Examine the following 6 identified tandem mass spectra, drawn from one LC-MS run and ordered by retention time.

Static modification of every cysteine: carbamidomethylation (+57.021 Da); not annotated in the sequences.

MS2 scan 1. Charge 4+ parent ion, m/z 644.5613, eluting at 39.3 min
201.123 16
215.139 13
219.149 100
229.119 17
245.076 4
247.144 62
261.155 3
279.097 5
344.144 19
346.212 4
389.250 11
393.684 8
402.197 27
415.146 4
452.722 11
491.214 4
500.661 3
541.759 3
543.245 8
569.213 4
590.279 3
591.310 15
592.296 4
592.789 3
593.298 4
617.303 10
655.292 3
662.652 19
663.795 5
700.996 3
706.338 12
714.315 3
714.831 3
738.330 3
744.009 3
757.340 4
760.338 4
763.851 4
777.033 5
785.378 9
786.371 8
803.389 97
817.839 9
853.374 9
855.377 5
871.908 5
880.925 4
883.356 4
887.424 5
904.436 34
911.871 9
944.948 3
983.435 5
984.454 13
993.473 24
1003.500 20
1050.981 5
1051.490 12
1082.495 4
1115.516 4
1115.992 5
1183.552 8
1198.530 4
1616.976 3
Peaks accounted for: 261.155 -> y2; 389.250 -> y3; 591.310 -> y5; 706.338 -> y6; 803.389 -> y7; 402.197 -> y7++; 904.436 -> y8; 452.722 -> y8++; 1003.500 -> y9; 944.948 -> y17++; 993.473 -> y18++; 662.652 -> y18+++; 1050.981 -> y19++; 700.996 -> y19+++; 744.009 -> y20+++; 777.033 -> y21+++; 247.144 -> b2; 346.212 -> b3; 590.279 -> b5; 785.378 -> y7-H2O; 786.371 -> y7-NH3; 393.684 -> y7-NH3++; 871.908 -> y16-NH3++; 714.315 -> b13-NH3++; 984.454 -> b18-NH3++; 219.149 -> a2; 201.123 -> internal VT; 229.119 -> internal VE; 245.076 -> internal ED; 344.144 -> internal VED; 415.146 -> internal PDSD; 491.214 -> internal FVED; 543.245 -> internal PDSDK; 1051.490 -> y19++ isotope
ID: VFVEDPEGNKEEAQVTPDSDKNK, 99%
Organism: Homo sapiens; Precursor neutral mass: 2574.216 Da

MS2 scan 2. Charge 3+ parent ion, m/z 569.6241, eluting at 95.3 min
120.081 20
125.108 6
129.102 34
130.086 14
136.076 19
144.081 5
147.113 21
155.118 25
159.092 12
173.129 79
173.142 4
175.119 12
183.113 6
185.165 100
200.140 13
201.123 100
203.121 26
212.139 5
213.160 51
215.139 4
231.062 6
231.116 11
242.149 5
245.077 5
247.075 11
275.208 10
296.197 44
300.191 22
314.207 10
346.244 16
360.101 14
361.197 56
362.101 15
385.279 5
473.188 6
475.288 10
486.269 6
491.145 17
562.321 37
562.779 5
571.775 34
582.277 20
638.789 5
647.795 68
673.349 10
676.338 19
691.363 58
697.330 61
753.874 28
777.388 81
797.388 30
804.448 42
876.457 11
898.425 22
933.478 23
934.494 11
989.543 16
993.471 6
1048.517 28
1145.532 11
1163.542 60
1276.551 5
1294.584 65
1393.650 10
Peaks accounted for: 147.113 -> y1; 275.208 -> y2; 346.244 -> y3; 475.288 -> y4; 562.321 -> y5; 691.363 -> y6; 804.448 -> y7; 1048.517 -> y9; 1163.542 -> y10; 582.277 -> y10++; 1294.584 -> y11; 647.795 -> y11++; 1393.650 -> y12; 697.330 -> y12++; 753.874 -> y13++; 797.388 -> y14++; 201.123 -> b2; 314.207 -> b3; 1145.532 -> b10; 129.102 -> y1-H2O; 130.086 -> y1-NH3; 673.349 -> y6-H2O; 638.789 -> y11-H2O++; 183.113 -> b2-H2O; 296.197 -> b3-H2O; 173.129 -> a2; 185.165 -> internal LV-CO; 200.140 -> internal AK; 203.121 -> internal VM-CO; 213.160 -> internal LV; 231.062 -> internal DD; 231.116 -> internal VM; 245.077 -> internal DE; 247.075 -> internal MD; 300.191 -> internal SLV; 360.101 -> internal DDE; 362.101 -> internal MDD; 473.188 -> internal DDEI; 491.145 -> internal MDDE
ID: LSLVMDDEIESEAKK, 99%
Organism: Homo sapiens; Precursor neutral mass: 1705.850 Da

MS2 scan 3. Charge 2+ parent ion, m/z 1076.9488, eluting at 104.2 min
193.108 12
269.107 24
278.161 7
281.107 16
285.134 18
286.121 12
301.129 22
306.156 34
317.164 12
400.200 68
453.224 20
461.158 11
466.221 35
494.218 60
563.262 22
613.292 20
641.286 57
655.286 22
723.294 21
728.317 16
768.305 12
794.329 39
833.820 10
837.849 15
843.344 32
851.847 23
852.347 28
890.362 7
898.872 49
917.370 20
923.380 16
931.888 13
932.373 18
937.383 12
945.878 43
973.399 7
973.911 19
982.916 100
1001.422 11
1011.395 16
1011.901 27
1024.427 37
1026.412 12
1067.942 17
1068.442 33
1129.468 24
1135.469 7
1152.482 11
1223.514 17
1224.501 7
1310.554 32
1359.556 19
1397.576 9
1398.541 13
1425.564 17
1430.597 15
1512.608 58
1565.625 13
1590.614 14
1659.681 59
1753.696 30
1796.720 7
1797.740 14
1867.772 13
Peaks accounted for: 400.200 -> y3; 563.262 -> y4; 723.294 -> y5; 794.329 -> y6; 923.380 -> y7; 1024.427 -> y8; 1152.482 -> y9; 1223.514 -> y10; 1310.554 -> y11; 1425.564 -> y12; 1512.608 -> y13; 1659.681 -> y14; 1796.720 -> y15; 898.872 -> y15++; 1867.772 -> y16; 982.916 -> y17++; 286.121 -> b3; 494.218 -> b5; 641.286 -> b6; 728.317 -> b7; 843.344 -> b8; 1001.422 -> b10; 1129.468 -> b11; 1359.556 -> b13; 1430.597 -> b14; 1590.614 -> b15; 1753.696 -> b16; 945.878 -> b17++; 1011.395 -> b18++; 1135.469 -> y9-NH3; 890.362 -> y15-NH3++; 973.911 -> y17-H2O++; 466.221 -> a5; 613.292 -> a6; 1067.942 -> precursor-H2O++; 1068.442 -> precursor-NH3++; 269.107 -> internal HM; 285.134 -> internal HF; 301.129 -> internal YH; 306.156 -> internal PAH; 453.224 -> internal PAHF; 461.158 -> internal CYH; 655.286 -> internal PAHFSD; 1011.901 -> b18++ isotope
ID: GMPAHFSDSAQTEACYHML, 99%
Organism: Homo sapiens; Precursor neutral mass: 2151.883 Da

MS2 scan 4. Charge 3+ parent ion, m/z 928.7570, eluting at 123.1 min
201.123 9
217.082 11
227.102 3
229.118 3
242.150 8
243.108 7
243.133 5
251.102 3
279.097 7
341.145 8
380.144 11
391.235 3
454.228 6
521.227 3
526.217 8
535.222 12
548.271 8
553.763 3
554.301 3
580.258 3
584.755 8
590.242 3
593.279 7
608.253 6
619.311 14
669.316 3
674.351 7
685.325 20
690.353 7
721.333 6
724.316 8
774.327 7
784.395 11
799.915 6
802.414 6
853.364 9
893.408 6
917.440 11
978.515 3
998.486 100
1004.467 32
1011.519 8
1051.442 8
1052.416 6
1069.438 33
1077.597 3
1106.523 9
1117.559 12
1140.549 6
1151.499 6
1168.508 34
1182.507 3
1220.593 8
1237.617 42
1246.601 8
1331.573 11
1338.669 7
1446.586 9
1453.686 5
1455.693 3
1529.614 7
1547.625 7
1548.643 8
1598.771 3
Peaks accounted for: 548.271 -> y6; 685.325 -> y7; 784.395 -> y8; 1011.519 -> y10; 1140.549 -> y11; 1237.617 -> y12; 619.311 -> y12++; 1338.669 -> y13; 1453.686 -> y14; 243.108 -> b2; 593.279 -> b5; 724.316 -> b6; 853.364 -> b7; 1069.438 -> b9; 535.222 -> b9++; 1168.508 -> b10; 584.755 -> b10++; 1331.573 -> b11; 1446.586 -> b12; 1547.625 -> b13; 774.327 -> b13++; 242.150 -> y2-H2O; 243.133 -> y2-NH3; 1220.593 -> y12-NH3; 1052.416 -> b9-NH3; 526.217 -> b9-H2O++; 1529.614 -> b13-H2O; 1182.507 -> b21-NH3++; 201.123 -> internal EV-CO; 217.082 -> internal ES; 227.102 -> internal PE; 229.118 -> internal EV; 251.102 -> internal YD-CO; 279.097 -> internal YD; 341.145 -> internal PEN; 380.144 -> internal YDT; 454.228 -> internal PENI; 690.353 -> internal PENIVH
ID: NQNVHMESEVYDTPENIVHGSGSQL, 99%
Organism: Homo sapiens; Precursor neutral mass: 2783.249 Da

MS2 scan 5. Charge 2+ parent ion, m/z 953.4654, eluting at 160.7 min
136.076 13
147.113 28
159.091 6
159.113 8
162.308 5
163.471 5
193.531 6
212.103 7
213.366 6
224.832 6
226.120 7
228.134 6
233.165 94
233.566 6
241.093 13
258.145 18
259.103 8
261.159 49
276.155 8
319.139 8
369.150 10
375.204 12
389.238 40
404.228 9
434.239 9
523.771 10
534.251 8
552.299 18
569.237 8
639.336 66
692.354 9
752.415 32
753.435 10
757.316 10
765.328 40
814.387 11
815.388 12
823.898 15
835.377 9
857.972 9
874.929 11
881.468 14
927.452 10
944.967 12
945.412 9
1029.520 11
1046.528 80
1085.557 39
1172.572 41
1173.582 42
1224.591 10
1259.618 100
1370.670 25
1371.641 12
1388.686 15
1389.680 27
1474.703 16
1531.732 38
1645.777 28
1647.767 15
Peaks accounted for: 147.113 -> y1; 276.155 -> y2; 389.238 -> y3; 552.299 -> y4; 639.336 -> y5; 752.415 -> y6; 881.468 -> y7; 1085.557 -> y9; 1172.572 -> y10; 1259.618 -> y11; 1474.703 -> y13; 1531.732 -> y14; 1645.777 -> y15; 261.159 -> b2; 375.204 -> b3; 258.145 -> y2-H2O; 1370.670 -> y12-NH3; 814.387 -> y15-H2O++; 233.165 -> a2; 944.967 -> precursor-NH3++; 228.134 -> internal LN; 241.093 -> internal NGS-H2O; 259.103 -> internal NGS; 136.076 -> imm. Y; 1173.582 -> y10 isotope
ID: FLNGSQSSGFELSYLEK, 99%
Organism: Homo sapiens; Precursor neutral mass: 1904.916 Da

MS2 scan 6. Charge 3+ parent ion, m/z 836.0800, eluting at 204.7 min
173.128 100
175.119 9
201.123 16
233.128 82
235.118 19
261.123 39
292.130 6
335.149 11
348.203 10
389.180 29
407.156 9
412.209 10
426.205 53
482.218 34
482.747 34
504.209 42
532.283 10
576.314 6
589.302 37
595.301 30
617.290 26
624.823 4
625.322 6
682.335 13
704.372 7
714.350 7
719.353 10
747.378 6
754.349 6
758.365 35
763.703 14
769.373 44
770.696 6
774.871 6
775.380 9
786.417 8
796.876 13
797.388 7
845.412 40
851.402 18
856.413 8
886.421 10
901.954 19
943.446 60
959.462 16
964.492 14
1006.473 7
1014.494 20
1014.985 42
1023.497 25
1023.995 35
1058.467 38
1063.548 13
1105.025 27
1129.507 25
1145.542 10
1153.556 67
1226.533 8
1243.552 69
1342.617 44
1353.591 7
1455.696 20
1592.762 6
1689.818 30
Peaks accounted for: 175.119 -> y1; 335.149 -> y2; 482.218 -> y3; 595.301 -> y4; 758.365 -> y5; 886.421 -> y6; 943.446 -> y7; 1058.467 -> y8; 1129.507 -> y9; 1243.552 -> y10; 1342.617 -> y11; 1455.696 -> y12; 1592.762 -> y13; 1689.818 -> y14; 845.412 -> y14++; 901.954 -> y15++; 959.462 -> y16++; 1023.497 -> y17++; 1105.025 -> y18++; 1153.556 -> y19++; 769.373 -> y19+++; 201.123 -> b2; 589.302 -> b5; 1226.533 -> y10-NH3; 719.353 -> y12-H2O++; 1014.494 -> y17-H2O++; 1014.985 -> y17-NH3++; 173.128 -> a2; 233.128 -> internal PY-CO; 235.118 -> internal PH; 261.123 -> internal PY; 292.130 -> internal YQ; 348.203 -> internal LPH; 389.180 -> internal PYQ; 407.156 -> internal YQD; 504.209 -> internal PYQD; 617.290 -> internal PYQDL; 714.350 -> internal PYQDLP; 1023.995 -> y17++ isotope
ID: SIPYQDLPHLVNADGQYLFCR, 99%
Organism: Homo sapiens; Precursor neutral mass: 2505.218 Da

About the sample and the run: The sample under study is from Homo sapiens. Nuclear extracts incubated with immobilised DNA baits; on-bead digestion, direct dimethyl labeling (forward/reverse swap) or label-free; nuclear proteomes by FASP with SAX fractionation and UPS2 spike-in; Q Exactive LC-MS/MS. Experimental condition: material: peripheral blood mononuclear cell nuclear extract; treatment: none (nuclear proteome); extract: nuclear extract, FASP digest; method: label-free, SAX fractionation; fraction: SAX pH 4. Fragmented by HCD.